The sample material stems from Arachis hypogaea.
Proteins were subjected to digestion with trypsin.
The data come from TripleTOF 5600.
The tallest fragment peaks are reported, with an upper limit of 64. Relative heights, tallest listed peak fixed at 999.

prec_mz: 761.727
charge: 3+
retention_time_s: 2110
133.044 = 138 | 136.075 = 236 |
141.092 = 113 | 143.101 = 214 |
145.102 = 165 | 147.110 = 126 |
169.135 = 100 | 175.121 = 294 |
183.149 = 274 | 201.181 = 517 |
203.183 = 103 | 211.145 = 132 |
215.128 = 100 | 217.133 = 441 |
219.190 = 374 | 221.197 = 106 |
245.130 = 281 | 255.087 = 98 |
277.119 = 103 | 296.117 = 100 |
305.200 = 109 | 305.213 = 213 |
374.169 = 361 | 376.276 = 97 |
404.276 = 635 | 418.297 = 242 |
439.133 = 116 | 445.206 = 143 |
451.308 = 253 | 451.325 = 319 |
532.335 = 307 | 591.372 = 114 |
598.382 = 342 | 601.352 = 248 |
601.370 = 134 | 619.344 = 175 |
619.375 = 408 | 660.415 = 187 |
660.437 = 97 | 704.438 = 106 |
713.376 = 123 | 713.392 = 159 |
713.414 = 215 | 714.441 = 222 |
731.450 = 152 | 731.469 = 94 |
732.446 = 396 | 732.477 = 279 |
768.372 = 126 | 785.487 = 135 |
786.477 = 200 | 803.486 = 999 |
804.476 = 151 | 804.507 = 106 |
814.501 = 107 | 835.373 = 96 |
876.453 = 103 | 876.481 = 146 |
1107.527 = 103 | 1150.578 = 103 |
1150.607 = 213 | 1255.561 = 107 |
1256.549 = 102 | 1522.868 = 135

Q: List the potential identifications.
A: (itraq8)-VQSIAPFEAC(cam)YDFK(itraq8), 99%

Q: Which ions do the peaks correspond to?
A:
- 451.325: y1
- 598.382: y2
- 713.414: y3
- 876.481: y4
- 1107.527: y6
- 404.276: b1
- 532.335: b2
- 619.375: b3
- 732.446: b4
- 803.486: b5
- 601.352: b3-H2O
- 714.441: b4-H2O
- 785.487: b5-H2O
- 786.477: b5-NH3
- 376.276: a1
- 591.372: a3
- 374.169: int(PFE)
- 445.206: int(APFE)
- 136.075: imm(Y)

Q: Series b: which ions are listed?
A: b1, b2, b3, b4 and b5.

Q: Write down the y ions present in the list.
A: y1, y2, y3, y4 and y6.